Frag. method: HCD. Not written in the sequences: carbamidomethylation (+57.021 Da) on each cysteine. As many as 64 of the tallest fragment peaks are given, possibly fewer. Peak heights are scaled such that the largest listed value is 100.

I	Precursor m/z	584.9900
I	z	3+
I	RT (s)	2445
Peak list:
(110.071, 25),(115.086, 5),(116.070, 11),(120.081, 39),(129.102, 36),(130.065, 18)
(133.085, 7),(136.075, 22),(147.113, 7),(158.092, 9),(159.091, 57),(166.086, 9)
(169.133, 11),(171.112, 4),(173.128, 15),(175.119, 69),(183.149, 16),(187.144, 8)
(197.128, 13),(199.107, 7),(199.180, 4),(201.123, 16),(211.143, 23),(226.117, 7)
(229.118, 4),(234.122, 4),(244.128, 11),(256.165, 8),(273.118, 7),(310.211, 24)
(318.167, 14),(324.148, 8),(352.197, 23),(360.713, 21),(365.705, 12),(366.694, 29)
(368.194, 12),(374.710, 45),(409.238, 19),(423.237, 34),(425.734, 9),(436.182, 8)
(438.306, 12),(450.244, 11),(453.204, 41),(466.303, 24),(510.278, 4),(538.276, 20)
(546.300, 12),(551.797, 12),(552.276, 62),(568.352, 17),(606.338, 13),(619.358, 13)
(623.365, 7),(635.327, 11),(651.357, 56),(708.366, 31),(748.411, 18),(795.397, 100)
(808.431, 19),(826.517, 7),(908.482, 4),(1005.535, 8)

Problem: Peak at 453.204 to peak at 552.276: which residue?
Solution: Peak-to-peak difference 99.072; matches valine (V), residue mass 99.068.

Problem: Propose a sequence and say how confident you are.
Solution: TIHWLPPISGVVYDR [90%]

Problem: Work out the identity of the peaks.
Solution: [(795.40, "y7"), (175.12, "y1"), (552.28, "y4"), (159.09, "W immonium"), (651.36, "b5"), (374.71, "b6^2"), (453.20, "y3"), (423.24, "b7^2"), (708.37, "y6"), (110.07, "H immonium"), (211.14, "int. LP"), (352.20, "b3"), (136.08, "Y immonium"), (538.28, "b4"), (748.41, "b6"), (201.12, "int. IS"), (183.15, "int. LP-28"), (173.13, "int. IS-28"), (197.13, "b2-18"), (365.71, "b6-18^2"), (244.13, "int. SGV"), (158.09, "y1-17"), (1005.54, "y9"), (436.18, "y3-17"), (187.14, "a2"), (324.15, "int. HW"), (256.17, "int. GVV"), (623.37, "a5"), (226.12, "int. SGV-18"), (273.12, "y2-17"), (908.48, "y8"), (510.28, "a4")]

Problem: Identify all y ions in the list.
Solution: y1, y3, y4, y6, y7, y8 and y9.